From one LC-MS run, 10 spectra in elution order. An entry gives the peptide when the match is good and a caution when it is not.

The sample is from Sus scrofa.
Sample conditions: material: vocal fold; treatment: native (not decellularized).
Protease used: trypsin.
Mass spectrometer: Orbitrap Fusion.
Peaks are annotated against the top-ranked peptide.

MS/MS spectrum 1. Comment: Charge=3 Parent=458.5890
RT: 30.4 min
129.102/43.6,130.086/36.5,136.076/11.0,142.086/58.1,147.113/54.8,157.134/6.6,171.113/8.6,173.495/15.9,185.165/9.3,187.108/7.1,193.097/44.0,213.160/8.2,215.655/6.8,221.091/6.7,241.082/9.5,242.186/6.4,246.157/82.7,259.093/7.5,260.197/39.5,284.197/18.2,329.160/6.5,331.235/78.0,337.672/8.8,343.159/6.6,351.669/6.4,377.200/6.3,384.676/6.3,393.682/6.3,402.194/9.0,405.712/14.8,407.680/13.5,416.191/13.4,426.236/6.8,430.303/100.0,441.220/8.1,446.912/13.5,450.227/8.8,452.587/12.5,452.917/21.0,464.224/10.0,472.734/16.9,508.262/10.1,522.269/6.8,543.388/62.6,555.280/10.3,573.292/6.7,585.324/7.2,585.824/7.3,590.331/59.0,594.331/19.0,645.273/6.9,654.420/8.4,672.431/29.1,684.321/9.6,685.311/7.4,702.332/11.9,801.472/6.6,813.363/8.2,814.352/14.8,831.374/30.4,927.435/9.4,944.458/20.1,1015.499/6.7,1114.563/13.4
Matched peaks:
y(1) +K: 147.113
y(4) +IIG: 430.303
y(4)++: 215.655
y(5) +L: 543.388
b(7): 831.374
b(8) +L: 944.458
y(1)-H2O: 129.102
y(1)-NH3: 130.086
y(2)-NH3: 187.108
b(7)-H2O: 813.363
b(7)-NH3: 814.352
b(8)-NH3: 927.435
precursor-H2O+++: 452.587
precursor-NH3+++: 452.917
internal IIG: 284.197
Likeliest peptide: [+42.0106]-MM[+15.9949]SLPNVLIIGK
P(correct): 0.15
Other candidates: [+42.0106]-M[+15.9949]MSLPNVLIIGK - 0.10

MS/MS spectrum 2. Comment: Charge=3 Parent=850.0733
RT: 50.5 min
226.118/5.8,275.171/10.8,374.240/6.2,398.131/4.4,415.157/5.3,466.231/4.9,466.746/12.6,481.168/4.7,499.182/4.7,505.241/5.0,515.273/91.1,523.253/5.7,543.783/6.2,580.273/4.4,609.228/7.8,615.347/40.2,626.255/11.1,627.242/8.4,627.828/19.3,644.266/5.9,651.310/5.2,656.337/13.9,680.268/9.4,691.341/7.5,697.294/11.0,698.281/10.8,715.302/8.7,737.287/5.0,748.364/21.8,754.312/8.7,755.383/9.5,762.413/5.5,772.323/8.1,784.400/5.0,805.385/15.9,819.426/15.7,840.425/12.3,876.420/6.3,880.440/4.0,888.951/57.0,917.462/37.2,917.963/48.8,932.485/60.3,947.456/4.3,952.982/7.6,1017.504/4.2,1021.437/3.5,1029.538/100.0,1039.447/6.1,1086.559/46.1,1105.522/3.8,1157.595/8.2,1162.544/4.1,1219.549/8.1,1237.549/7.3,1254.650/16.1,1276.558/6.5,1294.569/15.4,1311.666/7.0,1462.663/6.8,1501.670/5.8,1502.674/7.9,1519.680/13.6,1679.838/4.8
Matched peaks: none
Likeliest peptide: not identified

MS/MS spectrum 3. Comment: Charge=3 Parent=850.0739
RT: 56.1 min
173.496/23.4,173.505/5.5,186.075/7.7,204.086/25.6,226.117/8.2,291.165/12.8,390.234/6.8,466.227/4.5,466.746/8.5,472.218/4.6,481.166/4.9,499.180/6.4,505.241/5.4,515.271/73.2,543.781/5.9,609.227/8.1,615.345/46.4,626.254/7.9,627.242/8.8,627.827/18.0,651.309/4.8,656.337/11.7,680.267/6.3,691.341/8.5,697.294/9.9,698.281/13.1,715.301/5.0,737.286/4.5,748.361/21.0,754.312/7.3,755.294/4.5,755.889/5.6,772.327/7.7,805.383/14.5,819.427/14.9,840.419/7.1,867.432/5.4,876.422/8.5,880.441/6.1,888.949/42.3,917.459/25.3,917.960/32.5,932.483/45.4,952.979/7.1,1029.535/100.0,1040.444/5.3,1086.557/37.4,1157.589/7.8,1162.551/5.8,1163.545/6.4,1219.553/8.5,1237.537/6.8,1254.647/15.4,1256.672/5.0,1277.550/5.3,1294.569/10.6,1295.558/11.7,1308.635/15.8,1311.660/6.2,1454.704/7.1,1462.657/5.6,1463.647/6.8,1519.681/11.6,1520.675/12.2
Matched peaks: none
Likeliest peptide: no confident match

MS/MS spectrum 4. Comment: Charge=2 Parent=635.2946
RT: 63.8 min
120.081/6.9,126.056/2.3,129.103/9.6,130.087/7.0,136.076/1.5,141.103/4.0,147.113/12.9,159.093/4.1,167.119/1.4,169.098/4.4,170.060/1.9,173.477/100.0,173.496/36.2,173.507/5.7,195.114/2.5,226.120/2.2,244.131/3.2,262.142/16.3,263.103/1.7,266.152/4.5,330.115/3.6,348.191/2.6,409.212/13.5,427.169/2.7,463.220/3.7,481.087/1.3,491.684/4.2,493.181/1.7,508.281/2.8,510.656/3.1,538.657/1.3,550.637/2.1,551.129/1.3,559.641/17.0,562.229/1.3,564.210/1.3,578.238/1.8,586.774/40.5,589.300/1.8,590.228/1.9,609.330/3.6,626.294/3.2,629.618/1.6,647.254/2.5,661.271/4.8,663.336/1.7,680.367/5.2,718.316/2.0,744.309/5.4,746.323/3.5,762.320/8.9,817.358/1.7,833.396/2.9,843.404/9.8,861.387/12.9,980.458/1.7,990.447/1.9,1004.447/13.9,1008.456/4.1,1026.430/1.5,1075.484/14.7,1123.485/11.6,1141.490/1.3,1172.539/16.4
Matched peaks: none
Likeliest peptide: no reliable match

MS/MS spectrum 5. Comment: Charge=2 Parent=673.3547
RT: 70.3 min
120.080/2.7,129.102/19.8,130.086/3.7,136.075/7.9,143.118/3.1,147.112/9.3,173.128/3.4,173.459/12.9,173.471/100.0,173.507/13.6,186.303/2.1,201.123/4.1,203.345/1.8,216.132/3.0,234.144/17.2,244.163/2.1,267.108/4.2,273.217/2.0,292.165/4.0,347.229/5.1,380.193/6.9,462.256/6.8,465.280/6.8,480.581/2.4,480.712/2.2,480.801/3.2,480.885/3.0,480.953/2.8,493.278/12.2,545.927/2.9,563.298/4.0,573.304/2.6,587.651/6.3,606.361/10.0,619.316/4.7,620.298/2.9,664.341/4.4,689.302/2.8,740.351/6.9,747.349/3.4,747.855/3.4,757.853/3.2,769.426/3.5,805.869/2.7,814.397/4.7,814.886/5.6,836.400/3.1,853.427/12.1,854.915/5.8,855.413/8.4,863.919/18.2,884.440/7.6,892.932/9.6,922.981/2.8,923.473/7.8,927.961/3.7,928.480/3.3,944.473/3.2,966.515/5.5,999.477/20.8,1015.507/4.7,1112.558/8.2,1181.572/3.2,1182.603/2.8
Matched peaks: none
Likeliest peptide: no confident match

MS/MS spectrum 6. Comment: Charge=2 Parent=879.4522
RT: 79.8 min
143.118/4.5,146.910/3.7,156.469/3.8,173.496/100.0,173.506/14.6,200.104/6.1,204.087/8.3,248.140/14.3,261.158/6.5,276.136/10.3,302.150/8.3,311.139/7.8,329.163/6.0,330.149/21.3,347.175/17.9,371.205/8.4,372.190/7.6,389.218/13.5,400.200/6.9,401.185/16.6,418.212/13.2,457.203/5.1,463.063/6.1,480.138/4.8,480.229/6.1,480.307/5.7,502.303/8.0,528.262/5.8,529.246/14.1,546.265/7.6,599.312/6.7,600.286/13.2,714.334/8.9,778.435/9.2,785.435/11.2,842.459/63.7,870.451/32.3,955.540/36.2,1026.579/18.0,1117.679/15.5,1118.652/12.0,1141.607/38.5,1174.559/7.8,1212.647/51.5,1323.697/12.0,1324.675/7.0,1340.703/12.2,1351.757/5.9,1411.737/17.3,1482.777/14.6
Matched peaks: none
Likeliest peptide: no confident match

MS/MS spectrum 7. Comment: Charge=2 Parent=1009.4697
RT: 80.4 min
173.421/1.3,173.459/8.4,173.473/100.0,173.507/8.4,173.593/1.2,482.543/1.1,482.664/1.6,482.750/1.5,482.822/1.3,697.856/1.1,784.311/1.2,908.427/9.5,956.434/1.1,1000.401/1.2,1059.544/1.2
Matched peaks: none
Likeliest peptide: no peptide assigned

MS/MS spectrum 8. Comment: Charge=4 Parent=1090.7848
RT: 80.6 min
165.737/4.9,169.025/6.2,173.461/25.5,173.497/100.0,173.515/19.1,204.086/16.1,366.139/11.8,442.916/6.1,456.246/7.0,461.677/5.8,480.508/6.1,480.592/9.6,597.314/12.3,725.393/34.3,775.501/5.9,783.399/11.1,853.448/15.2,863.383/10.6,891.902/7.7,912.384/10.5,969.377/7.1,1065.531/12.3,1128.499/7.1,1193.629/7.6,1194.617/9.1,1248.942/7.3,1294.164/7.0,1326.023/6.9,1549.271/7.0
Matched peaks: none
Likeliest peptide: unassigned

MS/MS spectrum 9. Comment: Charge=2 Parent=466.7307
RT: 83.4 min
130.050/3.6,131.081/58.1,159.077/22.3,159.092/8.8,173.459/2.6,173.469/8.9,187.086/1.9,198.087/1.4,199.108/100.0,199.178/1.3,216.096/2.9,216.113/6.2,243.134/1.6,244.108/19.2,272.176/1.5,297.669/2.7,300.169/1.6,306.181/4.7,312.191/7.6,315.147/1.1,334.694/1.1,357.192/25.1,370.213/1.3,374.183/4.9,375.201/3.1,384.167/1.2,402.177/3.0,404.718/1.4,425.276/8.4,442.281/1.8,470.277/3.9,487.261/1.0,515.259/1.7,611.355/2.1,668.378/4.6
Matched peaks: none
Likeliest peptide: unassigned

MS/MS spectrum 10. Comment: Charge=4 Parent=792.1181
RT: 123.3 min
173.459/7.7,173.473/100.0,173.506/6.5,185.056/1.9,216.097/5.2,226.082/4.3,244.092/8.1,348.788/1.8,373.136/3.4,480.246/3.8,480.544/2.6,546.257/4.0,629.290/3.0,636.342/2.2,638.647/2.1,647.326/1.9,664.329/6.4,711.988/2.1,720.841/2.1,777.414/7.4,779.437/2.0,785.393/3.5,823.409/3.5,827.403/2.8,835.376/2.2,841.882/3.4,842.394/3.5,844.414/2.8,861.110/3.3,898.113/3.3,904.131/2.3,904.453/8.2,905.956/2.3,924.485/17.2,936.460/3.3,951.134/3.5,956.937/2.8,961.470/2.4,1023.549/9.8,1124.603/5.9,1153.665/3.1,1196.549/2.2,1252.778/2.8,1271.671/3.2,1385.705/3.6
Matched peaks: none
Likeliest peptide: no reliable match